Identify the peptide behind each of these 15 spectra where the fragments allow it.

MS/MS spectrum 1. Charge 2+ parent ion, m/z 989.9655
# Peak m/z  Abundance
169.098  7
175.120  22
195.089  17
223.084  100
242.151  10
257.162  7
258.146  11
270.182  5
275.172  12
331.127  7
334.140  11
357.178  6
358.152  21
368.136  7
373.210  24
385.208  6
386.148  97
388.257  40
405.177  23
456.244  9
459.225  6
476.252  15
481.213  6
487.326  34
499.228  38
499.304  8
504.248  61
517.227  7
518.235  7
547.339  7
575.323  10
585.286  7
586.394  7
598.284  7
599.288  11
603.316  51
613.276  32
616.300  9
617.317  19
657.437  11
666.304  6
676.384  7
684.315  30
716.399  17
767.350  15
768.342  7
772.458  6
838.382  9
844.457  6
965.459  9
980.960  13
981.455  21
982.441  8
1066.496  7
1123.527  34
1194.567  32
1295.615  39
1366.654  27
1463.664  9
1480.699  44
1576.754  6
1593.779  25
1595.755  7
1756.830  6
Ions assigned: 175.120: y(1) +R, 547.339: y(4) +MIK, 676.384: y(5) +E, 965.459: y(7) +C(cam)E, 1123.527: y(9) +GT, 1194.567: y(10) +A, 1295.615: y(11) +T, 1366.654: y(12) +A, 1480.699: y(13) +N, 1593.779: y(14) +L, 1756.830: y(15) +Y, 223.084: b(2) +(fo)-GH, 386.148: b(3) +Y, 499.228: b(4) +L, 613.276: b(5) +N, 684.315: b(6) +A, 1463.664: y(13)-NH3, 1576.754: y(14)-NH3, 368.136: b(3)-H2O, 666.304: b(6)-H2O, 767.350: b(7)-H2O, 768.342: b(7)-NH3, 838.382: b(8)-H2O, 195.089: a(2), 358.152: a(3), 980.960: parent-H2O²⁺, 981.455: parent-NH3²⁺
Sequence: (fo)-GHYLNATAGTC(cam)EEMIKR
Certainty: 45%
Not ruled out: (fo)-GHYLNATAGTC(cam)EEMLKR [45%]
Mass alone cannot separate the I and L versions.

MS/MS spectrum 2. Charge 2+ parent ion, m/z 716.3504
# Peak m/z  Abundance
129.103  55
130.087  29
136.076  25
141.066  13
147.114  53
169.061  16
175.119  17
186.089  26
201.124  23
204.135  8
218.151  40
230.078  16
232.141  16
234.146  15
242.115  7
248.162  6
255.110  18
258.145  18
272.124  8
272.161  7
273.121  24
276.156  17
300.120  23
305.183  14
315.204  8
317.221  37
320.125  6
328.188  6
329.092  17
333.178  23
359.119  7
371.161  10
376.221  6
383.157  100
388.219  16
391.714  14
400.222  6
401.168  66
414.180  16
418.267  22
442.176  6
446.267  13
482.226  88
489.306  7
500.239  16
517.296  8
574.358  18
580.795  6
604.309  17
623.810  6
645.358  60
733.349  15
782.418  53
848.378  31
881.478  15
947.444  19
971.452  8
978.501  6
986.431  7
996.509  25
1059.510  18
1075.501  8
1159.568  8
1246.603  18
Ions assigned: 147.114: y(1) +K, 276.156: y(2) +E, 333.178: y(3) +G, 446.267: y(4) +L, 517.296: y(5) +A, 645.358: y(7) +GA, 782.418: y(8) +H, 391.714: y(8)²⁺, 881.478: y(9) +V, 996.509: y(10) +S(fo), 1159.568: y(11) +Y, 1246.603: y(12) +S, 623.810: y(12)²⁺, 186.089: b(2) +AN, 273.121: b(3) +S, 986.431: b(10), 129.103: y(1)-H2O, 130.087: y(1)-NH3, 258.145: y(2)-H2O, 978.501: y(10)-H2O, 169.061: b(2)-NH3, 255.110: b(3)-H2O, 136.076: imm(Y)
Sequence: ANSYS(fo)VHGAALGEK
Certainty: 90%
Mods: formylation on S5

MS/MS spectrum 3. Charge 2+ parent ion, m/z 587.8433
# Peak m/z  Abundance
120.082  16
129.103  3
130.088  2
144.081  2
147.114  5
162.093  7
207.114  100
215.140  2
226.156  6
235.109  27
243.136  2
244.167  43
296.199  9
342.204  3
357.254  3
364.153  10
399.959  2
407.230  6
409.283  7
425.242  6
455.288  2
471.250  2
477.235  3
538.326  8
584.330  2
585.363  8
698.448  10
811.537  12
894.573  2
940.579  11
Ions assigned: 147.114: y(1) +K, 244.167: y(2) +P, 357.254: y(3) +L, 585.363: y(5) +S(fo)L, 698.448: y(6) +L, 811.537: y(7) +L, 940.579: y(8) +E, 235.109: b(2) +SF, 364.153: b(3) +E, 477.235: b(4) +L, 129.103: y(1)-H2O, 130.088: y(1)-NH3, 226.156: y(2)-H2O, 207.114: a(2), 215.140: internal-EL-CO, 243.136: internal-EL, 342.204: internal-LLS(fo), 455.288: internal-LLS(fo)L, 471.250: internal-ELLS(fo), 120.082: imm(F)
Sequence: SFELLS(fo)LLPK
Certainty: 90%
Mods: formylation on S6

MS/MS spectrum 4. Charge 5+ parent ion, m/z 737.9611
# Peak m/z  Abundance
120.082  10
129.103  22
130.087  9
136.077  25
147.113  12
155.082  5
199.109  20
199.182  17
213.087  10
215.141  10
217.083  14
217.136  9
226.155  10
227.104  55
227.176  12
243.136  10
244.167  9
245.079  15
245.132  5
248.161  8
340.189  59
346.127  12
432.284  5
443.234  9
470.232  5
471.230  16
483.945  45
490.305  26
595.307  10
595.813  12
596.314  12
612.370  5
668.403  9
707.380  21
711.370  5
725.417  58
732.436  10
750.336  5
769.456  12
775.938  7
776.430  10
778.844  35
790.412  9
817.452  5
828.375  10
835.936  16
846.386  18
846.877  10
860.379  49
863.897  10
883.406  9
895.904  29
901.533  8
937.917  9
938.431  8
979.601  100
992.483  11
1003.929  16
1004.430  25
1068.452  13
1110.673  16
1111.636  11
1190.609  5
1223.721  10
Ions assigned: 147.113: y(1) +K, 248.161: y(2) +T, 432.284: y(4) +LA, 668.403: y(6) +HV, 769.456: y(7) +T, 979.601: y(9) +PL, 490.305: y(9)²⁺, 1223.721: y(11) +LM, 612.370: y(11)²⁺, 725.417: y(13)²⁺ +PE, 483.945: y(13)³⁺, 775.938: y(14)²⁺ +T, 992.483: y(27)³⁺, 226.155: b(2) +KP, 470.232: b(4) +ED, 711.370: b(7) +IGA, 883.406: b(9) +GD, 750.336: b(14)²⁺, 778.844: b(15)²⁺ +G, 860.379: b(16)²⁺ +Y, 895.904: b(17)²⁺ +A, 1003.929: b(19)²⁺ +TD, 1068.452: b(20)²⁺ +E, 129.103: y(1)-H2O, 130.087: y(1)-NH3, 227.104: b(4)-NH3²⁺, 937.917: b(18)-NH3²⁺, 199.109: internal-TP, 215.141: internal-LT, 217.083: internal-TD, 217.136: internal-LM-CO, 243.136: internal-EL, 245.079: internal-ED, 245.132: internal-LM, 340.189: internal-PEL, 346.127: internal-TDE, 443.234: internal-MPLT, 471.230: internal-PELM, 120.082: imm(F), 136.077: imm(Y), 1004.430: b(19)²⁺ 13C
Sequence: KPEDIGAGDQGHM(ox)FGYATDETPELMPLTHVLATK
Certainty: 70%

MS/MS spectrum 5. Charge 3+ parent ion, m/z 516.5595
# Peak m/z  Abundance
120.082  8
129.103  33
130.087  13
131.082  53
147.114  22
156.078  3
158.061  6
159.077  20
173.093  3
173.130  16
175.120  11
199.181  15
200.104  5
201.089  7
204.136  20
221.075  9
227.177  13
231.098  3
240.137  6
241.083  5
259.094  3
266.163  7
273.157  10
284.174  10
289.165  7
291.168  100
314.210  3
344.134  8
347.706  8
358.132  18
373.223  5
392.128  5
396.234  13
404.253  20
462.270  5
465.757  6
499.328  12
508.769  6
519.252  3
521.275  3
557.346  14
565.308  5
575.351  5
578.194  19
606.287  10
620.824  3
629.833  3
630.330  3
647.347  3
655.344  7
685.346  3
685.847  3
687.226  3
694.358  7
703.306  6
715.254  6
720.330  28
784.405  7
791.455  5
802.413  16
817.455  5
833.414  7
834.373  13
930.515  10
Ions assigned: 175.120: y(1) +R, 289.165: y(2) +N, 519.252: y(4) +TE, 606.287: y(5) +S, 720.330: y(6) +N, 833.414: y(7) +I, 392.128: b(3) +M(ox)FN(-nh3), 578.194: b(5) +GE, 715.254: b(6) +H, 358.132: b(6)²⁺, 703.306: y(6)-NH3, 120.082: imm(F)
Sequence: M(ox)FN(-nh3)GEHINSTENR
Certainty: 70%

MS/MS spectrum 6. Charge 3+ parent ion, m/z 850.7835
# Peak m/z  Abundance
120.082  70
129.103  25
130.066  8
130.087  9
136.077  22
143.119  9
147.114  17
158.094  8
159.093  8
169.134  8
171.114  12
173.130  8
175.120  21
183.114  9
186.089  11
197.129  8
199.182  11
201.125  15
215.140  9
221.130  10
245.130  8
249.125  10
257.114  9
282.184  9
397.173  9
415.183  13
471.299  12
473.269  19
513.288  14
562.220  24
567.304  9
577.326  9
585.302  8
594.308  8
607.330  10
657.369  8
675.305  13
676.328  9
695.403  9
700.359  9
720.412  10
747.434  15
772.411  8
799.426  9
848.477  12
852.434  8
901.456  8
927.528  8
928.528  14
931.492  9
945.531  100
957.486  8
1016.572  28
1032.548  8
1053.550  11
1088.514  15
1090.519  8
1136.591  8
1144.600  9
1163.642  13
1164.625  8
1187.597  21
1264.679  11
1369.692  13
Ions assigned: 147.114: y(1) +K, 577.326: y(5), 747.434: y(7) +GL, 848.477: y(8) +T, 945.531: y(9) +P, 473.269: y(9)²⁺, 1016.572: y(10) +A, 1163.642: y(11) +F, 1264.679: y(12) +T, 257.114: b(2) +(fo)-VE, 415.183: b(4) +TG, 562.220: b(5) +M(ox), 675.305: b(6) +I, 957.486: b(9) +KPG, 1088.514: b(10) +M, 1187.597: b(11) +V, 594.308: b(11)²⁺, 129.103: y(1)-H2O, 130.087: y(1)-NH3, 927.528: y(9)-H2O, 397.173: b(4)-H2O, 585.302: b(11)-H2O²⁺, 1369.692: b(13)-H2O, 143.119: internal-GL-CO, 171.114: internal-GL, 173.130: internal-VT-CO, 183.114: internal-VT-H2O, 197.129: internal-LT-H2O, 201.125: internal-VT, 215.140: internal-LT, 221.130: internal-TF-CO, 249.125: internal-TF, 120.082: imm(F)
Sequence: (fo)-VETGM(ox)IKPGMVVTFAPTGLTTEVK
Certainty: 85%
Mods: formylation on the N-terminus and oxidation on M5

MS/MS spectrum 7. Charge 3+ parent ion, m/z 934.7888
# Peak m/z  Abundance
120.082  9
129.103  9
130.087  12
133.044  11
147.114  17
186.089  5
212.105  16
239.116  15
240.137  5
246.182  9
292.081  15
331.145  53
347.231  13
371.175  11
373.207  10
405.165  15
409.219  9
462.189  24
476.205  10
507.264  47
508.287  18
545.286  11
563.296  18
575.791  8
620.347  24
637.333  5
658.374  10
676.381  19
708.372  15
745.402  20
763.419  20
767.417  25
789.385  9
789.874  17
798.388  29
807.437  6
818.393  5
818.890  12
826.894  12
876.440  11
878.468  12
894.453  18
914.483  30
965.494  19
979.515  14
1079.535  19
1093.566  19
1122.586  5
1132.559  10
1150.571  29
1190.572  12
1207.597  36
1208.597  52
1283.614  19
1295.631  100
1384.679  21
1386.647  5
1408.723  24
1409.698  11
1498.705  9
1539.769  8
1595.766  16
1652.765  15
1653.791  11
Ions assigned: 147.114: y(1) +K, 246.182: y(2) +V, 347.231: y(3) +T, 507.264: y(4) +C(cam), 620.347: y(5) +I, 767.417: y(6) +F, 914.483: y(7) +F, 1283.614: y(11), 1384.679: y(12) +T, 1498.705: y(13) +N, 1595.766: y(14) +P, 798.388: y(14)²⁺, 1652.765: y(15) +G, 826.894: y(15)²⁺, 239.116: b(2) +HT, 563.296: b(6), 676.381: b(7) +L, 763.419: b(8) +S, 894.453: b(9) +M, 965.494: b(10) +A, 1079.535: b(11) +N, 1150.571: b(12) +A, 575.791: b(12)²⁺, 1207.597: b(13) +G, 129.103: y(1)-H2O, 130.087: y(1)-NH3, 789.385: y(14)-H2O²⁺, 789.874: y(14)-NH3²⁺, 818.393: y(15)-NH3²⁺, 545.286: b(6)-H2O, 658.374: b(7)-H2O, 745.402: b(8)-H2O, 373.207: b(8)-H2O²⁺, 876.440: b(9)-H2O, 1132.559: b(12)-H2O, 1190.572: b(13)-NH3, 1122.586: a(12), 186.089: internal-AN, 212.105: internal-PN, 120.082: imm(F), 133.044: imm(C(cam)), 1208.597: b(13) 13C
Sequence: HTGPGILSMANAGPNTN(-nh3)GSQFFIC(cam)TVK
Certainty: 45%
Not ruled out: HTGPGILSMANAGPNTNGSQ(-nh3)FFIC(cam)TVK [25%]
These differ only in where the modification sits.

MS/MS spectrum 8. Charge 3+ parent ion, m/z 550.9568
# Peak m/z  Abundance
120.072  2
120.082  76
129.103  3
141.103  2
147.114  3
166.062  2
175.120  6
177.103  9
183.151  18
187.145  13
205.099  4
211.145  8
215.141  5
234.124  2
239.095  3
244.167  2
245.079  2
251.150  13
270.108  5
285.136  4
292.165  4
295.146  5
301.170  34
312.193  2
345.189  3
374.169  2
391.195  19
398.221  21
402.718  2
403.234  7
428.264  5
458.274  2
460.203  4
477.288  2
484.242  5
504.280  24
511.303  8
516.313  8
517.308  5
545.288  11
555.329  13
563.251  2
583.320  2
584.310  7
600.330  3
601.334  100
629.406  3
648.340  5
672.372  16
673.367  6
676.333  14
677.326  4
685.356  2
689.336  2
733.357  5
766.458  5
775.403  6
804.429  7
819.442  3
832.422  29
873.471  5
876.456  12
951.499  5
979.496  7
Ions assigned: 175.120: y(1) +R, 391.195: y(3) +TS(fo), 504.280: y(4) +L, 601.334: y(5) +P, 301.170: y(5)²⁺, 672.372: y(6) +A, 819.442: y(7) +F, 876.456: y(8) +G, 251.150: b(2) +LH, 398.221: b(3) +F, 545.288: b(4) +F, 676.333: b(5) +M, 775.403: b(6) +V, 832.422: b(7) +G, 979.496: b(8) +F, 374.169: y(3)-NH3, 583.320: y(5)-H2O, 584.310: y(5)-NH3, 292.165: y(5)-H2O²⁺, 648.340: a(5), 804.429: a(7), 951.499: a(8), 177.103: internal-GF-CO, 183.151: internal-PL-CO, 187.145: internal-LT-CO, 205.099: internal-GF, 211.145: internal-PL, 215.141: internal-LT, 285.136: internal-HF, 295.146: internal-FF, 312.193: internal-PLT, 563.251: internal-HFFM, 120.082: imm(F)
Sequence: LHFFMVGFAPLTS(fo)R
Certainty: 70%
Not ruled out: LHFFMVGFAPLT(fo)SR [20%]
These differ only in where the modification sits.

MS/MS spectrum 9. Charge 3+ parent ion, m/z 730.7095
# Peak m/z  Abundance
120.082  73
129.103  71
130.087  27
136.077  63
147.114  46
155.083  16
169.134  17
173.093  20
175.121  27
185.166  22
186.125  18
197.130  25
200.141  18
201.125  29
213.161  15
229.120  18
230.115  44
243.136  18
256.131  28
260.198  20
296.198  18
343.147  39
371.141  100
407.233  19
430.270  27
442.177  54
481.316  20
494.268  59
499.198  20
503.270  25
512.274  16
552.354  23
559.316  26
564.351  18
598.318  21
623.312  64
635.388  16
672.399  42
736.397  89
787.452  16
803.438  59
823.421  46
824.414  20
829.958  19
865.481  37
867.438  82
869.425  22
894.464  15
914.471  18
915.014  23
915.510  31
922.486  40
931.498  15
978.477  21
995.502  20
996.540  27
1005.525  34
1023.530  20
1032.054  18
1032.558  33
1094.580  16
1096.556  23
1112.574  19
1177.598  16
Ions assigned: 147.114: y(1) +K, 260.198: y(2) +I, 407.233: y(3) +M(ox), 494.268: y(4) +S, 623.312: y(5) +E, 736.397: y(6) +L, 867.438: y(7) +M, 995.502: y(8) +Q, 1096.556: y(9) +T, 371.141: b(3) +C(cam)N(-nh3)L, 442.177: b(4) +A, 499.198: b(5) +G, 823.421: b(8) +KPV, 922.486: b(9) +V, 1023.530: b(10) +T, 512.274: b(10)²⁺, 1094.580: b(11) +A, 598.318: b(12)²⁺ +T, 129.103: y(1)-H2O, 130.087: y(1)-NH3, 430.270: y(4)-CH4SO, 559.316: y(5)-CH4SO, 672.399: y(6)-CH4SO, 803.438: y(7)-CH4SO, 931.498: y(8)-CH4SO, 978.477: y(8)-NH3, 1005.525: b(10)-H2O, 503.270: b(10)-H2O²⁺, 1177.598: b(12)-H2O, 343.147: a(3), 155.083: internal-TA-H2O, 169.134: internal-PV-CO, 173.093: internal-TA, 186.125: internal-GK, 197.130: internal-PV, 201.125: internal-VT, 230.115: internal-TQ, 243.136: internal-LE, 296.198: internal-PVV
Sequence: C(cam)N(-nh3)LAGKPVVTATQMLESM(ox)IK
Certainty: 75%

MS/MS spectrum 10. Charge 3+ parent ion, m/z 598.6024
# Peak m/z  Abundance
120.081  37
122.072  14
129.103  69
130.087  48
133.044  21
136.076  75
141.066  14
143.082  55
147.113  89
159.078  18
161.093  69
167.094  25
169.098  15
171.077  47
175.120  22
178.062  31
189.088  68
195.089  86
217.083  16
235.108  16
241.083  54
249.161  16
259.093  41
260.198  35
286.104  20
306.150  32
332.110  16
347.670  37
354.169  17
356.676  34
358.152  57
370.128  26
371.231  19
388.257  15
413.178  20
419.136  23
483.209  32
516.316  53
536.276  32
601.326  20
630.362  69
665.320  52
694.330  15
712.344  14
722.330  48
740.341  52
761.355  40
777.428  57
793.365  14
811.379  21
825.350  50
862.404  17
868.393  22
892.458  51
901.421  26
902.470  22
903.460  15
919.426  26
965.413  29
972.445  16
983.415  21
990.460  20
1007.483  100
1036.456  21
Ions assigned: 147.113: y(1) +K, 260.198: y(2) +I, 536.276: y(4) +EM(ox), 665.320: y(5) +E, 825.350: y(6) +C(cam), 413.178: y(6)²⁺, 983.415: y(8) +GT, 195.089: b(2) +GH, 358.152: b(3) +Y, 740.341: b(7), 811.379: b(8) +A, 868.393: b(9) +G, 129.103: y(1)-H2O, 130.087: y(1)-NH3, 761.355: y(6)-CH4SO, 862.404: y(7)-CH4SO, 919.426: y(8)-CH4SO, 965.413: y(8)-H2O, 483.209: y(8)-H2O²⁺, 990.460: y(9)-CH4SO, 1036.456: y(9)-H2O, 722.330: b(7)-H2O, 793.365: b(8)-H2O, 167.094: a(2), 712.344: a(7), 133.044: imm(C(cam)), 136.076: imm(Y)
Sequence: GHYLN(-nh3)ATAGTC(cam)EEM(ox)IK
Certainty: 35%
Not ruled out: GHYLN(-nh3)ATAGTC(cam)EEM(ox)LK [35%]
Mass alone cannot separate the I and L versions.

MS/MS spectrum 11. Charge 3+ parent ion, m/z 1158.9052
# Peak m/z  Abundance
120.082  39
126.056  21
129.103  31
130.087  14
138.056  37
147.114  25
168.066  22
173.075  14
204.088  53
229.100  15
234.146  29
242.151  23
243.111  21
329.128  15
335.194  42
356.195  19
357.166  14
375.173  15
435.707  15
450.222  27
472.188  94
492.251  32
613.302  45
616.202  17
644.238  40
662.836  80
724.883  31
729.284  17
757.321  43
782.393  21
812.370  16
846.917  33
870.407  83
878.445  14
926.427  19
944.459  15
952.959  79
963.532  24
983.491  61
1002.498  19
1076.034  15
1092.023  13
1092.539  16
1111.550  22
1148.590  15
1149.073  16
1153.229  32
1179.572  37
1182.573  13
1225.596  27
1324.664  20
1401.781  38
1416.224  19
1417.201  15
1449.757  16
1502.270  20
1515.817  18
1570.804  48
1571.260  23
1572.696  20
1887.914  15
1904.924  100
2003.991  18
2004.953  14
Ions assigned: 147.114: y(1) +K, 234.146: y(2) +S, 335.194: y(3) +T, 450.222: y(4) +D, 926.427: y(8), 1179.572: y(11) +PGV, 724.883: y(13)²⁺ +RL, 782.393: y(14)²⁺ +D, 846.917: y(15)²⁺ +E, 1904.924: y(17) +PD, 952.959: y(17)²⁺, 2003.991: y(18) +V, 1002.498: y(18)²⁺, 1076.034: y(19)²⁺ +F, 1182.573: y(21)²⁺ +NV, 1502.270: y(27)²⁺, 375.173: b(3) +M(ox)VQ, 472.188: b(4) +N(-nh3), 644.238: b(6) +GD, 757.321: b(7) +I, 870.407: b(8) +L, 983.491: b(9) +L, 1111.550: b(10) +Q, 1225.596: b(11) +N, 1324.664: b(12) +V, 1570.804: b(14) +FV, 1092.023: b(19)²⁺, 129.103: y(1)-H2O, 130.087: y(1)-NH3, 229.100: b(2)-H2O, 1153.229: parent-NH3³⁺, 242.151: internal-LQ, 243.111: internal-QN, 356.195: internal-LQN, 120.082: imm(F)
Sequence: M(ox)VQN(-nh3)GDILLQNVFVPDEDRLPGVNSFQDTSK
Certainty: 85%
Mods: oxidation on M1 and ammonia loss on N4

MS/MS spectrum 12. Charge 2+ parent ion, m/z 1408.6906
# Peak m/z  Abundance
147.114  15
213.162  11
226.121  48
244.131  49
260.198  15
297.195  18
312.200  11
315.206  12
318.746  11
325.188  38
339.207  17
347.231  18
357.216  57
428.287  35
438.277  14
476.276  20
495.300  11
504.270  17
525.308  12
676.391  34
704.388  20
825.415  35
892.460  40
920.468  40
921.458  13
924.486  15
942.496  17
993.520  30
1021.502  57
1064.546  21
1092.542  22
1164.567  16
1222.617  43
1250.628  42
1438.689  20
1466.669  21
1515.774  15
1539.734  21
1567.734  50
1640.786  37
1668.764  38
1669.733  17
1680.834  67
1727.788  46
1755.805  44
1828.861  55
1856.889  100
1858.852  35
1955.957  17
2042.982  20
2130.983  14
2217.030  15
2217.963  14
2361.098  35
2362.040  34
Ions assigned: 147.114: y(1) +K, 260.198: y(2) +L, 347.231: y(3) +S, 476.276: y(4) +E, 676.391: y(6) +SI, 892.460: y(8) +SE, 993.520: y(9) +T, 1064.546: y(10) +A, 1222.617: y(12) +SA, 1438.689: y(14) +SE, 1539.734: y(15) +T, 1640.786: y(16) +T, 1755.805: y(17) +S(fo), 1856.889: y(18) +T, 1955.957: y(19) +V, 2042.982: y(20) +S, 2217.030: y(22) +SS, 2361.098: y(24) +GS, 244.131: b(3) +VGS, 226.121: b(3)-H2O, 325.188: b(4)-H2O, 438.277: b(5)-H2O, 495.300: b(6)-H2O, 942.496: b(11)-H2O, 213.162: internal-VL, 357.216: internal-GSVL
Sequence: VGSVLGSSSSVTS(fo)TTSESAATSESIESLK
Certainty: 45%
Not ruled out: VGSVLGSSSSVTSTT(fo)SESAATSESIESLK [15%]; VGSVLGSSSSVTST(fo)TSESAATSESIESLK [5%]; VGSVLGSSSSVTSTTSESAATS(fo)ESIESLK [5%]
These differ only in where the modification sits.

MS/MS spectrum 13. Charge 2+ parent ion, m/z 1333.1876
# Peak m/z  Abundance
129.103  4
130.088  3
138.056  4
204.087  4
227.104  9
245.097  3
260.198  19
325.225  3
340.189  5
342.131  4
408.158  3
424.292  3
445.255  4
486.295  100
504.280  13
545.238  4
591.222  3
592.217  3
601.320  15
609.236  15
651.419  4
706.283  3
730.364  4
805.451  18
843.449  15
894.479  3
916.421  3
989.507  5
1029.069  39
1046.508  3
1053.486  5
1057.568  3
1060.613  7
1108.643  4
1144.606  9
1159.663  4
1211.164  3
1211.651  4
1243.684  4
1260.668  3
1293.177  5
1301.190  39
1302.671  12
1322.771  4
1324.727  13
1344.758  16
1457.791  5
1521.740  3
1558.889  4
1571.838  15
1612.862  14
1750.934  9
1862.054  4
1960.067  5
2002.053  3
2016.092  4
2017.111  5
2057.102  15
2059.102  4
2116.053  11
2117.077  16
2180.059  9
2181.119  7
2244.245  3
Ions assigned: 260.198: y(2) +LK, 486.295: y(4) +PE, 601.320: y(5) +D, 730.364: y(6) +E, 843.449: y(7) +L, 1057.568: y(9) +TI, 1144.606: y(10) +S, 1243.684: y(11) +V, 1612.862: y(15), 1960.067: y(18) +PLH, 2057.102: y(19) +P, 1029.069: y(19)²⁺, 245.097: b(2) +PM(ox), 408.158: b(3) +Y, 609.236: b(5) +SN, 706.283: b(6) +P, 916.421: b(8) +PL, 1053.486: b(9) +H, 1521.740: b(14), 2180.059: b(20), 129.103: y(1)-H2O, 130.088: y(1)-NH3, 545.238: b(5)-CH4SO, 591.222: b(5)-H2O, 592.217: b(5)-NH3, 1046.508: b(10)-CH4SO, 1301.190: parent-CH4SO²⁺, 227.104: internal-PE, 340.189: internal-PEL, 342.131: internal-EDP, 445.255: internal-PPLH
Sequence: PM(ox)YSNPPLHGAQLVSTILEDPELK
Certainty: 98%
Mods: oxidation on M2

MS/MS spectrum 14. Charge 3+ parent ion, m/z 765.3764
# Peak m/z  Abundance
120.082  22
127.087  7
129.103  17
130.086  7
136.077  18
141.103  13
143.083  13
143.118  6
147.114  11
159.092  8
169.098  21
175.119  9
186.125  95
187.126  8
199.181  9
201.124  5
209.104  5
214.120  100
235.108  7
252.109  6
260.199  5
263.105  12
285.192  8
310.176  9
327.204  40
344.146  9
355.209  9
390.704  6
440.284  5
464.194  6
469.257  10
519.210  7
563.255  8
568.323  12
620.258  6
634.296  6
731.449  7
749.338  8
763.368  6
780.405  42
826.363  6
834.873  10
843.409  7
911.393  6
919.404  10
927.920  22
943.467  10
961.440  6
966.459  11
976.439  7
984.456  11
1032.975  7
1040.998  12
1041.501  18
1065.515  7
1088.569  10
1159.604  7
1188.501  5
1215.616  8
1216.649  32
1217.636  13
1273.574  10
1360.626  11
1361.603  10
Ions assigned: 147.114: y(1) +K, 355.209: y(3) +HA, 469.257: y(4) +N, 568.323: y(5) +V, 780.405: y(7) +PD, 390.704: y(7)²⁺, 943.467: y(8) +Y, 1273.574: y(11) +S(fo)SQ, 1360.626: y(12) +S, 749.338: y(13)²⁺ +H, 834.873: y(15)²⁺ +GN, 927.920: y(16)²⁺ +W, 984.456: y(17)²⁺ +I, 1040.998: y(18)²⁺ +I, 214.120: b(2) +NV, 327.204: b(3) +I, 440.284: b(4) +I, 129.103: y(1)-H2O, 130.086: y(1)-NH3, 201.124: y(2)-NH3, 763.368: y(7)-NH3, 826.363: y(15)-NH3²⁺, 919.404: y(16)-NH3²⁺, 310.176: b(3)-NH3, 961.440: b(17)-H2O²⁺, 186.125: a(2), 209.104: internal-HA, 252.109: internal-NH, 634.296: internal-PDVNHA, 136.077: imm(Y), 159.092: imm(W), 187.126: a(2) 13C, 1041.501: y(18)²⁺ 13C
Sequence: NVIIWGNHSS(fo)SQYPDVNHAK
Certainty: 40%
Not ruled out: NVIIWGNHSSS(fo)QYPDVNHAK [40%]; NVIIWGNHS(fo)SSQYPDVNHAK [10%]
These differ only in where the modification sits.

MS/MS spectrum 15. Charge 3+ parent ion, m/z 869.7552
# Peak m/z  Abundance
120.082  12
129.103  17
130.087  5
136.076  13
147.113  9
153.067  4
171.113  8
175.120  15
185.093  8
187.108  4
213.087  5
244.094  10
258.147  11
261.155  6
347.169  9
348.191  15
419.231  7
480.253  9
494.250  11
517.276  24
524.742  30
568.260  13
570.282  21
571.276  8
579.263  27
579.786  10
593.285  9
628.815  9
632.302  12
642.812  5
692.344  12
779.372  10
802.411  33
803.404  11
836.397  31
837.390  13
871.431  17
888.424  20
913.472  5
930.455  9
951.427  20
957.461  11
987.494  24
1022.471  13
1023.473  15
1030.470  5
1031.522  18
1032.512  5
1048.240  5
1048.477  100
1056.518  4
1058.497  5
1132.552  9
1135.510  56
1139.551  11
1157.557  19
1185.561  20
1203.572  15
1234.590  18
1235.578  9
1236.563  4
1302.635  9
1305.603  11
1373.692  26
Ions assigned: 147.113: y(1) +K, 261.155: y(3) +GG, 348.191: y(4) +S, 419.231: y(5) +A, 579.263: y(6) +C(cam), 692.344: y(7) +L, 779.372: y(8) +S, 836.397: y(9) +G, 951.427: y(10) +D, 1048.477: y(11) +P, 524.742: y(11)²⁺, 1135.510: y(12) +S, 568.260: y(12)²⁺, 1234.590: y(13) +V, 1305.603: y(14) +A, 888.424: b(9), 987.494: b(10) +V, 494.250: b(10)²⁺, 1203.572: b(12) +ST(fo), 1302.635: b(13) +V, 1373.692: b(14) +A, 129.103: y(1)-H2O, 130.087: y(1)-NH3, 187.108: y(2)-NH3, 1030.470: y(11)-H2O, 1056.518: b(11)-H2O, 1185.561: b(12)-H2O, 593.285: b(12)-H2O²⁺, 642.812: b(13)-H2O²⁺, 171.113: internal-VA, 185.093: internal-SP, 213.087: internal-PD, 258.147: internal-AVS, 136.076: imm(Y)
Sequence: STLAGHTGYVST(fo)VAVSPDGSLC(cam)ASGGK
Certainty: 60%
Not ruled out: STLAGHTGYVS(fo)TVAVSPDGSLC(cam)ASGGK [30%]
These differ only in where the modification sits.
Source protein: Small ribosomal subunit protein RACK1z (RACK1A, O24456)

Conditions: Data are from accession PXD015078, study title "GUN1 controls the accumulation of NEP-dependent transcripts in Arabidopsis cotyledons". The material is from Arabidopsis thaliana. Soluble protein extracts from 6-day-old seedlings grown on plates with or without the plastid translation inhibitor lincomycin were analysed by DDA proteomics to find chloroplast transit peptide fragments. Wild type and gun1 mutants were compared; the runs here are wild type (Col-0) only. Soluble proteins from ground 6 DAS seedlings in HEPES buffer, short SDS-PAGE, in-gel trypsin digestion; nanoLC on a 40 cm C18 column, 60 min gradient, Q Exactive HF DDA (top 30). For digestion, trypsin was used.